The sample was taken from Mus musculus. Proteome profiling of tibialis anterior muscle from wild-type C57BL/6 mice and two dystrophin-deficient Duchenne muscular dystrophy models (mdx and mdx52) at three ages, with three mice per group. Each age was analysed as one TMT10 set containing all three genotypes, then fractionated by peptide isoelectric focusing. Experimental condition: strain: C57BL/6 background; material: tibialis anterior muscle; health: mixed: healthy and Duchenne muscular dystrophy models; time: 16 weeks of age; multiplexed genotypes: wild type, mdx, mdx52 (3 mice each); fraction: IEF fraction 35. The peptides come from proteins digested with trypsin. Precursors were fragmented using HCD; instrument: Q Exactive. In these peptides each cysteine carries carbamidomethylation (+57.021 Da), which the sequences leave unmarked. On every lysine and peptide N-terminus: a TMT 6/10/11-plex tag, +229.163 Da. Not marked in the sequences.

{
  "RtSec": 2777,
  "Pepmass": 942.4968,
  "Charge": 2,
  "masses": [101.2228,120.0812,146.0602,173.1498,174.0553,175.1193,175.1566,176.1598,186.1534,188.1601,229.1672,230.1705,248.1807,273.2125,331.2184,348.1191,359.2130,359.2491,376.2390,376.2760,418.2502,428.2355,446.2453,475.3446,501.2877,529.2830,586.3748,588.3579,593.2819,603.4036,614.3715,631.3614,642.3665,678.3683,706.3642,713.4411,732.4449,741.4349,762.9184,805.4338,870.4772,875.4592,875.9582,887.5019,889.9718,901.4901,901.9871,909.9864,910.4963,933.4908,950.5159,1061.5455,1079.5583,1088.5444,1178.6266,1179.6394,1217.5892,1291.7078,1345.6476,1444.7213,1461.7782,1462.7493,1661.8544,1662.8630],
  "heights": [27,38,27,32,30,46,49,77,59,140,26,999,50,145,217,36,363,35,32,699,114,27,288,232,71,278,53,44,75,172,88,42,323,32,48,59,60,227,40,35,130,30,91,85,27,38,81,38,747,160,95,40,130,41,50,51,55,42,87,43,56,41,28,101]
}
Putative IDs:
- ESM(ox)LVEW(diox)EQVK - 0.90
Modified residues: oxidation on M3 and dioxidation on W7
Precursor neutral mass: 1882.979 Da
Order not fixed by the main ion series: none
Matched peaks:
ion	m/z
y1	376.2760
y2	475.3446
y3	603.4036
y4	732.4449
y5	950.5159
y6	1079.5583
y7	1178.6266
y8	1291.7078
b1	359.2130
b2	446.2453
b3	593.2819
b4	706.3642
b5	805.4338
y1-NH3	359.2491
y3-NH3	586.3748
y6-H2O	1061.5455
y10-CH4SO	1461.7782
b2-H2O	428.2355
b3-CH4SO	529.2830
b4-CH4SO	642.3665
b5-CH4SO	741.4349
b6-CH4SO	870.4772
b7-CH4SO	1088.5444
b8-CH4SO	1217.5892
b9-CH4SO	1345.6476
b10-CH4SO	1444.7213
a1	331.2184
a2	418.2502
a4	678.3683
precursor-CH4SO++	910.4963
precursor-H2O++	933.4908
whole tag	230.1705
y7 isotope	1179.6394